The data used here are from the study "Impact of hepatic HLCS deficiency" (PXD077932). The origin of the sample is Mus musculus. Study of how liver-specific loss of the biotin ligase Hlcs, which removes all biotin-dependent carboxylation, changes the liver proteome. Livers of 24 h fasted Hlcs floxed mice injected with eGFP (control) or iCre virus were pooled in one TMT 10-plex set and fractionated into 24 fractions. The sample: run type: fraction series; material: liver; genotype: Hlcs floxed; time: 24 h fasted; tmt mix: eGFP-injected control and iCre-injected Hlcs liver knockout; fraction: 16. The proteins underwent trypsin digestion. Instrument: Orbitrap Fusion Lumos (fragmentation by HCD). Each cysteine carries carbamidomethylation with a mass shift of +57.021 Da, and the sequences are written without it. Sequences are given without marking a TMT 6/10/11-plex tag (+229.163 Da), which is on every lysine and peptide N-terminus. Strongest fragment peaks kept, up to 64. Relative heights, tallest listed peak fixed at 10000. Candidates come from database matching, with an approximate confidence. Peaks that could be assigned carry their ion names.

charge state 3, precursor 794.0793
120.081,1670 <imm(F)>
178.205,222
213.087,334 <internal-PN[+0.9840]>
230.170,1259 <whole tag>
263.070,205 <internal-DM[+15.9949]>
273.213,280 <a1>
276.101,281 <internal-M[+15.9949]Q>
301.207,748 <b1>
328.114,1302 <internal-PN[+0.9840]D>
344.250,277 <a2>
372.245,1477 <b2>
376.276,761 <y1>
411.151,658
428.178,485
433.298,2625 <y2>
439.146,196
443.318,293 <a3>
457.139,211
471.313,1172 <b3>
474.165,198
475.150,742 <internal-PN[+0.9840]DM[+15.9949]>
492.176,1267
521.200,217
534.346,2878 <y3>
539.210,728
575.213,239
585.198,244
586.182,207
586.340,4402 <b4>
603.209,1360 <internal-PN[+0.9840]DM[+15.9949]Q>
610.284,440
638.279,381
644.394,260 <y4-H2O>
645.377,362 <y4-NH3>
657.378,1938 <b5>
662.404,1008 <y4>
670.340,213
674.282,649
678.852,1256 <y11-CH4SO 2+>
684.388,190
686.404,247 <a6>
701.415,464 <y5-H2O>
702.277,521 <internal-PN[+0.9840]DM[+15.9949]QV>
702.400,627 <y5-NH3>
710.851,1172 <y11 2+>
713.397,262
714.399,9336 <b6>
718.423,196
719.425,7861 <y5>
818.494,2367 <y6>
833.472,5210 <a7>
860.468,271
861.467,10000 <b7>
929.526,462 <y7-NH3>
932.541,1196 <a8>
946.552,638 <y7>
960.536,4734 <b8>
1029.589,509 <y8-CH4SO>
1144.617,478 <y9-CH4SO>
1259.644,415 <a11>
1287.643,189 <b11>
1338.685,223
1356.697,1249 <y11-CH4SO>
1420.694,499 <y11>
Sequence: AAVDAGFVPN[+0.9840]DM[+15.9949]QVGQTGK
Confidence in the match: fairly confident
Modified residues: deamidation on N10 and oxidation on M12; Theoretical neutral mass: 2379.2146 Da; Precursor mass error: +0.6 ppm; Explained intensity: 91%; Cleavages seen: 16 of 18; Organism: Mus musculus; Measured neutral mass: 2379.216 Da; Order not fixed by the main ion series: P9-D11